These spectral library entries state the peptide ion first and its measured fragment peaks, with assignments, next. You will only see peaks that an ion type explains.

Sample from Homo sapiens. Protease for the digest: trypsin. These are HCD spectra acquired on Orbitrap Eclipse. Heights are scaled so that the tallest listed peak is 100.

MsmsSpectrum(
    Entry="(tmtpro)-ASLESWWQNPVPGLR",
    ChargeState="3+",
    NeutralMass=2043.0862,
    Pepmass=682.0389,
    ms2=[(155.081, 5, "internal PG"), (159.091, 100, "imm(W)"), (175.119, 16, "y1"), (243.108, 4, "internal QN"), (268.165, 4, "internal PGL"), (305.214, 7, "cleaved tag"), (315.145, 5, "internal WQ"), (376.251, 10, "b1"), (425.250, 23, "y4-NH3"), (442.277, 41, "y4"), (463.283, 14, "b2"), (548.372, 5, "a3"), (576.367, 14, "b3"), (638.398, 50, "y6"), (705.409, 30, "b4"), (752.439, 25, "y7"), (774.430, 21, "b5-H2O"), (792.441, 36, "b5"), (863.473, 6, "y8-NH3"), (880.497, 18, "y8"), (950.524, 11, "a6"), (960.508, 11, "b6-H2O"), (978.519, 10, "b6"), (1066.576, 7, "y9")]
)
Posterior probability: 0.99

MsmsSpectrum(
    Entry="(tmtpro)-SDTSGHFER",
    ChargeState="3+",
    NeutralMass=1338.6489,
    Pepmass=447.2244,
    ms2=[(110.071, 100, "imm(H)"), (120.081, 15, "imm(F)"), (158.092, 16, "y1-NH3"), (167.092, 17, "internal GH-CO"), (175.119, 95, "y1"), (195.087, 17, "internal GH"), (249.123, 21, "internal FE-CO"), (277.118, 14, "internal FE"), (282.119, 18, "internal SGH"), (294.648, 42, "y4^2"), (304.161, 25, "y2"), (305.214, 28, "cleaved tag"), (323.159, 14, "y5^2"), (392.246, 26, "b1"), (417.198, 14, "y7^2"), (451.230, 83, "y3"), (507.273, 63, "b2"), (588.288, 22, "y4"), (645.310, 44, "y5"), (695.351, 13, "b4"), (732.343, 28, "y6"), (752.373, 22, "b5"), (833.390, 20, "y7"), (948.419, 20, "y8")]
)
Posterior probability: 0.99

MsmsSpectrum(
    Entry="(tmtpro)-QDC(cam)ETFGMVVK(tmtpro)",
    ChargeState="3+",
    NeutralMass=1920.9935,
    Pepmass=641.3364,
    ms2=[(120.080, 41, "imm(F)"), (305.213, 9, "cleaved tag"), (306.144, 6, "internal TFG"), (433.271, 19, "b1"), (451.318, 93, "y1"), (548.298, 28, "b2"), (550.386, 100, "y2"), (649.454, 30, "y3"), (708.328, 19, "b3"), (780.494, 5, "y4"), (809.376, 5, "a4"), (837.369, 30, "b4"), (837.515, 14, "y5"), (920.406, 33, "b5-H2O"), (938.417, 30, "b5"), (1085.485, 7, "b6"), (1142.505, 41, "b7"), (1273.545, 9, "b8")]
)
Posterior probability: 0.99

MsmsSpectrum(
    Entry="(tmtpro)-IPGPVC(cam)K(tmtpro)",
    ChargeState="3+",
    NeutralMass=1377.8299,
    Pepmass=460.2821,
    ms2=[(305.213, 81, "cleaved tag"), (306.178, 6, "y2^2"), (390.302, 19, "a1"), (418.297, 63, "b1"), (451.318, 37, "y1"), (572.370, 100, "b3"), (611.348, 45, "y2"), (710.416, 9, "y3")]
)
Posterior probability: 0.99

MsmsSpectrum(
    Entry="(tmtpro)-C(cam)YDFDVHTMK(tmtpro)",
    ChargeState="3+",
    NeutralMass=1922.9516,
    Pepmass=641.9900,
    ms2=[(110.071, 78, "imm(H)"), (120.080, 14, "imm(F)"), (237.133, 25, "internal VH"), (239.113, 16, "internal HT"), (263.101, 8, "internal DF"), (279.096, 6, "internal YD"), (305.213, 20, "cleaved tag"), (401.730, 33, "y4-H2O^2"), (410.735, 11, "y4^2"), (437.248, 6, "a1"), (451.318, 52, "y1"), (465.243, 32, "b1"), (582.358, 50, "y2"), (628.306, 12, "b2"), (665.395, 7, "y3-H2O"), (683.405, 69, "y3"), (743.332, 43, "b3"), (802.453, 7, "y4-H2O"), (820.464, 14, "y4"), (1005.426, 85, "b5"), (1006.429, 100, "b5 isotope"), (1104.494, 22, "b6")]
)
Posterior probability: 0.99